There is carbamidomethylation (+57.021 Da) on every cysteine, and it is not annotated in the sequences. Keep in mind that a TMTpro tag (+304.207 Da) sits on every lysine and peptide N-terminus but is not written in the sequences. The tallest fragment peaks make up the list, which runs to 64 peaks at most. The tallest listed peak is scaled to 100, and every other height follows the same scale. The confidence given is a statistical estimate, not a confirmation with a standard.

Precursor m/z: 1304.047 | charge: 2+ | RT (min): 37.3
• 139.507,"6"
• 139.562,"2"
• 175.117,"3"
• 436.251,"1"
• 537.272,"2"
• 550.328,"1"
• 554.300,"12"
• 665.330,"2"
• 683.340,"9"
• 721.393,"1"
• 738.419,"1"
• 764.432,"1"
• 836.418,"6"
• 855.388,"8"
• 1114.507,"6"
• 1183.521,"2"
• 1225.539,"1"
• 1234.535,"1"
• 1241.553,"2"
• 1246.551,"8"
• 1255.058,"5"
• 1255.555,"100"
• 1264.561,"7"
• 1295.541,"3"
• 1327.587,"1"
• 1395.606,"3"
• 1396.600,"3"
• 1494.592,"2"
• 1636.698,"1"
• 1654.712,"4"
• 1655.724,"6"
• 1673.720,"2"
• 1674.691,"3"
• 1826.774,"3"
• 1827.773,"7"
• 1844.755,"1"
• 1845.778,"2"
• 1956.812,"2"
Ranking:
#1 MREDYDS[+79.9663]VEQDGDEPGPQR (prob. 99%)
Modified residues: phosphorylation on S7; Share of listed intensity explained: 34%; Backbone bonds with an ion: 8 of 18; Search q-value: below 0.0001; Neutral mass: 2606.079 Da
Identified fragments: y1 at 175.117; b1 at 436.251; y5-17 at 537.272; y5 at 554.300; y6-18 at 665.330; y6 at 683.340; b3 at 721.393; b4 at 836.418; y8 at 855.388; b6 at 1114.507; b7-98 at 1183.521; prec-98^2 at 1255.058; prec-17^2 at 1295.541; y13-98 at 1395.606; y13-98 13C at 1396.600; b11-98 at 1654.712; b11-98 13C at 1655.724; b13-98 at 1826.774

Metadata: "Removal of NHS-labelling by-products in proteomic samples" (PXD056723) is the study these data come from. Species listed for the study: Homo sapiens and Bos taurus. The sample: strain: Expi293; material: cell line tryptic peptides; treatment: pooled quench conditions; extract: phosphopeptide enriched (Zr IMAC); pooled channels: Tris, hydroxylamine, methylamine quench. Peptides were produced with trypsin as the protease. Data were collected with HCD fragmentation on Orbitrap Ascend.